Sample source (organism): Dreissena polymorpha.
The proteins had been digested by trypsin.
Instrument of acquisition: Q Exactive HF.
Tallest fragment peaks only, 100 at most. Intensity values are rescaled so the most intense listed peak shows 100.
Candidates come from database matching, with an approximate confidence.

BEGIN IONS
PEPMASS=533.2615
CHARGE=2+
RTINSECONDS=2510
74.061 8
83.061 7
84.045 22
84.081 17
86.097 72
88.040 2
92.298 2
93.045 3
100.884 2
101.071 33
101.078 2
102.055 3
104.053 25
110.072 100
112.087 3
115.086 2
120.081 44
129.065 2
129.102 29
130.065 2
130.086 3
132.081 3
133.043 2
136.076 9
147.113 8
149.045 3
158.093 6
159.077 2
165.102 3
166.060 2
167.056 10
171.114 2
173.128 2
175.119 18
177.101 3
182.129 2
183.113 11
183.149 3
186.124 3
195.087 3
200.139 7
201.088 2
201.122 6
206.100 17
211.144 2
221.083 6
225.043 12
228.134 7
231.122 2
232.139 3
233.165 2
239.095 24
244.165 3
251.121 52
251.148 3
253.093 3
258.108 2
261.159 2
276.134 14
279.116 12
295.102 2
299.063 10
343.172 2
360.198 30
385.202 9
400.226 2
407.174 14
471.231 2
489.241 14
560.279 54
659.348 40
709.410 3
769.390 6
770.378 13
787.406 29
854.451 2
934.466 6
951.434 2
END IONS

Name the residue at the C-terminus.
Arginine [R].

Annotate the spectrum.
ion	m/z
y1	175.119
y2	232.139
y4	360.198
y5	489.241
y6	560.279
y7	659.348
y8	787.406
y9	934.466
b2	279.116
b3	407.174
y1-17	158.093
y4-17	343.172
y5-18	471.231
y8-18	769.390
y8-17	770.378
y8-18^2+	385.202
a2	251.121
internal GA	129.065
internal VA	171.114
internal QV-28	200.139
internal AE	201.088
internal QV	228.134
internal AEG	258.108
internal FQ	276.134
imm E-18	84.045
imm Q	101.071
imm E	102.055
imm M	104.053
imm R-17	112.087
imm F	120.081

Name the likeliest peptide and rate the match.
- MFQVAEGAGR - 99%